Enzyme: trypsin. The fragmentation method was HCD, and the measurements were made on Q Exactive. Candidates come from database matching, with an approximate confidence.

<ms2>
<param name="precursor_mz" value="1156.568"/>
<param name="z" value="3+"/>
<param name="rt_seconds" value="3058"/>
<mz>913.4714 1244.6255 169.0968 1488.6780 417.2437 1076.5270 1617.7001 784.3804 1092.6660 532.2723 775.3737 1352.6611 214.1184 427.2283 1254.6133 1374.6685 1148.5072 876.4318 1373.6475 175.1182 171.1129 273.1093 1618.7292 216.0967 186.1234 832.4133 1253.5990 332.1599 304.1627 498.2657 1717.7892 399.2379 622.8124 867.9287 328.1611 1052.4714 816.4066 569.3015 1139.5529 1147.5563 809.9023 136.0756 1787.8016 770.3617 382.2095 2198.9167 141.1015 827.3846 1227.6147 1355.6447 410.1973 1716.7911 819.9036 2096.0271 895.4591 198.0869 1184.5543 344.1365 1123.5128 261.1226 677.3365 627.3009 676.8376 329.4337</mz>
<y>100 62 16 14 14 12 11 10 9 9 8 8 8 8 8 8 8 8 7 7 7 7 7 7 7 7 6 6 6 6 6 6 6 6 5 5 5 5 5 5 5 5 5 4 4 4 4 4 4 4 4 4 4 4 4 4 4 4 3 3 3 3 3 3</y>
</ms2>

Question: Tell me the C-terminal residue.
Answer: Arginine, i.e. R.

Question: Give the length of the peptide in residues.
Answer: The peptide has 34 residues.

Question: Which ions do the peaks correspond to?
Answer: [(913.4714, "y8"), (1244.6255, "y11"), (169.0968, "internal PA"), (1488.6780, "y13"), (417.2437, "y3"), (1076.5270, "y9"), (784.3804, "b17++"), (532.2723, "y4"), (775.3737, "b17-H2O++"), (1352.6611, "b15"), (214.1184, "b3"), (427.2283, "b5"), (1254.6133, "b14 isotope"), (876.4318, "b19++"), (1373.6475, "y12"), (175.1182, "y1"), (171.1129, "internal VA"), (216.0967, "internal NT"), (186.1234, "a3"), (832.4133, "b18-NH3++"), (1253.5990, "b14"), (332.1599, "internal PAY"), (304.1627, "y2"), (498.2657, "b6"), (1717.7892, "y15 isotope"), (399.2379, "y3-H2O"), (622.8124, "y11++"), (867.9287, "b19-NH3++"), (328.1611, "b4"), (816.4066, "y7"), (569.3015, "b7"), (1147.5563, "y10"), (136.0756, "imm. Y"), (382.2095, "internal PGNL"), (141.1015, "internal PA-CO"), (1227.6147, "y11-NH3"), (1355.6447, "y12-H2O"), (410.1973, "b5-NH3"), (1716.7911, "y15"), (895.4591, "y8-H2O"), (198.0869, "internal NT-H2O"), (261.1226, "internal YP"), (677.3365, "b15++ isotope"), (627.3009, "b14++"), (676.8376, "b15++")]

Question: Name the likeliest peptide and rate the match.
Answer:
1. GGVNVAAGAAAHNYVNTIAVEDEPAYPGNLDLER	98%

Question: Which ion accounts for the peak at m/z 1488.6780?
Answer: At m/z 1488.6780 the ion is y13, which denotes the last 13 residues (DEPAYPGNLDLER), charge 1+.

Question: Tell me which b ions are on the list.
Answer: b3, b4, b5, b6, b7, b14, b15, b17 and b19.